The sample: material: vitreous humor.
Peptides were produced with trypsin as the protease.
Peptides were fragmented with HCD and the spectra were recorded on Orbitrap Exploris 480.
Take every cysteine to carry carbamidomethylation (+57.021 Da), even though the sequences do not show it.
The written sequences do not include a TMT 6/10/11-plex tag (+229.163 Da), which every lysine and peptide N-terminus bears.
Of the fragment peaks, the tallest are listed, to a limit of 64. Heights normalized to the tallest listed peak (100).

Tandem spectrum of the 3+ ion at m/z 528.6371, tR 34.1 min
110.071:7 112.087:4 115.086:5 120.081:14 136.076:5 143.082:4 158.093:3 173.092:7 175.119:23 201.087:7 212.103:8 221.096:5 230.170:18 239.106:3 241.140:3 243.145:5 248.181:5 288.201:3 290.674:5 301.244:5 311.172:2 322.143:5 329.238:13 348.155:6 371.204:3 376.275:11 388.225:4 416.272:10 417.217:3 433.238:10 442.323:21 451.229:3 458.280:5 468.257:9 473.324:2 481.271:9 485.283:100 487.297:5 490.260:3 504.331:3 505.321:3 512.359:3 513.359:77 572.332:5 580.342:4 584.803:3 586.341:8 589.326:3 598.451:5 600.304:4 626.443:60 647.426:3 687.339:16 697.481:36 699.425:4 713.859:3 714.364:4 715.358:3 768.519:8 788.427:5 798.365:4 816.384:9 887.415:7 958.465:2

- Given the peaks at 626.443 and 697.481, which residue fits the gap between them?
  The difference is 71.038, which corresponds to alanine (A), residue mass 71.037.

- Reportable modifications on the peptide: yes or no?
  Nope.

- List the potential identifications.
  {"VLALAAESDPNVR": 0.99}

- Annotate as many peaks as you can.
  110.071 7 unassigned
112.087 4 imm. R-NH3
115.086 5 int AA-CO
120.081 14 unassigned
136.076 5 unassigned
143.082 4 int AA
158.093 3 y1-NH3
173.092 7 int AE-CO
175.119 23 y1
201.087 7 int AE
212.103 8 int PN
221.096 5 unassigned
230.170 18 whole tag
239.106 3 unassigned
241.140 3 unassigned
243.145 5 y4(2+)
248.181 5 unassigned
288.201 3 unassigned
290.674 5 unassigned
301.244 5 a1
311.172 2 int PNV
322.143 5 unassigned
329.238 13 b1
348.155 6 unassigned
371.204 3 y3-NH3
376.275 11 unassigned
388.225 4 unassigned
416.272 10 unassigned
417.217 3 unassigned
433.238 10 unassigned
442.323 21 b2
451.229 3 unassigned
458.280 5 unassigned
468.257 9 y4-NH3
473.324 2 unassigned
481.271 9 unassigned
485.283 100 y4
487.297 5 unassigned
490.260 3 unassigned
504.331 3 unassigned
505.321 3 unassigned
512.359 3 unassigned
513.359 77 b3
572.332 5 unassigned
580.342 4 unassigned
584.803 3 unassigned
586.341 8 unassigned
589.326 3 unassigned
598.451 5 a4
600.304 4 y5
626.443 60 b4
647.426 3 unassigned
687.339 16 y6
697.481 36 b5
699.425 4 unassigned
713.859 3 unassigned
714.364 4 unassigned
715.358 3 unassigned
768.519 8 b6
788.427 5 unassigned
798.365 4 unassigned
816.384 9 y7
887.415 7 y8
958.465 2 y9

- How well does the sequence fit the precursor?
  Against the calculated m/z of 528.6367, the error is +0.8 ppm.

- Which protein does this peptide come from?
  Neurexin-2 (NRXN2, Q9P2S2), residues 1320 to 1332.

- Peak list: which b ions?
  b1, b2, b3, b4, b5 and b6.

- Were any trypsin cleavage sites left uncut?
  No, none.